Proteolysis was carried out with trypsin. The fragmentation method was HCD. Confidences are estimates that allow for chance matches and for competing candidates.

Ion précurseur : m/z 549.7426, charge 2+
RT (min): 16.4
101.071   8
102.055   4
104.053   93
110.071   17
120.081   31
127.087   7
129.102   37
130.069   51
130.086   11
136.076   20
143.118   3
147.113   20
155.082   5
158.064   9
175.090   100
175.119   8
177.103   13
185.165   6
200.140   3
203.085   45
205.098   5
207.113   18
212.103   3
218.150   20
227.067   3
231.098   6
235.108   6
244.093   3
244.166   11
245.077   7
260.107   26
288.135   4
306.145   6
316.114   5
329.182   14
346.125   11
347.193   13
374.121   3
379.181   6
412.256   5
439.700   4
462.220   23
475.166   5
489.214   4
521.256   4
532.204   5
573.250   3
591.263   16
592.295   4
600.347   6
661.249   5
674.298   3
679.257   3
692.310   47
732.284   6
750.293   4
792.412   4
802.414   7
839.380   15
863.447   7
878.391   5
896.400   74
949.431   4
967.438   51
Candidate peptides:
- MAGFTEDEAK 99%
Modifications: none
Formula: C46H71N11O18S
Calculated monoisotopic mass: 1097.4699 Da
Matched intensity: 75%
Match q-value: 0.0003
Neutral mass: 1097.471 Da
Specificity: one end was not made by the enzyme
Order not shown by the fragments: none
Explained peaks: imm. E at 102.055, imm. M at 104.053, imm. F at 120.081, y1-H2O at 129.102, y1-NH3 at 130.086, y1 at 147.113, a2 at 175.090, GF-CO internal at 177.103, y2-H2O at 200.140, b2 at 203.085, GF internal at 205.098, y2 at 218.150, ED-H2O internal at 227.067, TE internal at 231.098, ED internal at 245.077, b3 at 260.107, GFT-H2O internal at 288.135, GFT internal at 306.145, DEA internal at 316.114, y3-H2O at 329.182, TED internal at 346.125, y3 at 347.193, EDE internal at 374.121, y8-H2O 2+ at 439.700, y4 at 462.220, TEDE internal at 475.166, y5-H2O at 573.250, y5 at 591.263, y6-H2O at 674.298, y6 at 692.310, y7 at 839.380, y8-H2O at 878.391, y8 at 896.400, y9-H2O at 949.431, y9 at 967.438